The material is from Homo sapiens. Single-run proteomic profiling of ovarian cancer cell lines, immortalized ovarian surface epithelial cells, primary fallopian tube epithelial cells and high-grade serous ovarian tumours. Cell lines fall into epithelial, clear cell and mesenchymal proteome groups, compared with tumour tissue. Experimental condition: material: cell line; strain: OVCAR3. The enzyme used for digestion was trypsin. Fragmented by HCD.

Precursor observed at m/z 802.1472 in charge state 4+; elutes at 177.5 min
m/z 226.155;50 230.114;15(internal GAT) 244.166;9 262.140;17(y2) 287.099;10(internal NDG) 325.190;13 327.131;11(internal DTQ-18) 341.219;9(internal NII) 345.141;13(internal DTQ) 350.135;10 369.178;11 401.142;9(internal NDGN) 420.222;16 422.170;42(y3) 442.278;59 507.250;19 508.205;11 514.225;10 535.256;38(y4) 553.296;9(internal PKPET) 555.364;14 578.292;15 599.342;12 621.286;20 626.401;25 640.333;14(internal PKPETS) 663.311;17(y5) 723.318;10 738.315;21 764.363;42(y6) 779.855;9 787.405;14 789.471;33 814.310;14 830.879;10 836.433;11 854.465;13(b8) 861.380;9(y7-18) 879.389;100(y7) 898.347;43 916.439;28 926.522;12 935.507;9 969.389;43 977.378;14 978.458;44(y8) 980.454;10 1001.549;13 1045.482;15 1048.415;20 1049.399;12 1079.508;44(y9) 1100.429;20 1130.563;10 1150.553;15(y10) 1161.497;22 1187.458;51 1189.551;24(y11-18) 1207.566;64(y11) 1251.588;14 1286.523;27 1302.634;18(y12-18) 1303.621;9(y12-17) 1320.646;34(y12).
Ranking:
1) LTPKPETSFEENDGNIILGATVDTQLC[+57.0215]DK	secure, 99%
Molecular formula: C137H221N35O51S
Calculated monoisotopic mass: 3204.5496 Da
Matched intensity: 44%
Backbone bonds with an ion: 12 of 28
Observed mass: 3204.560 Da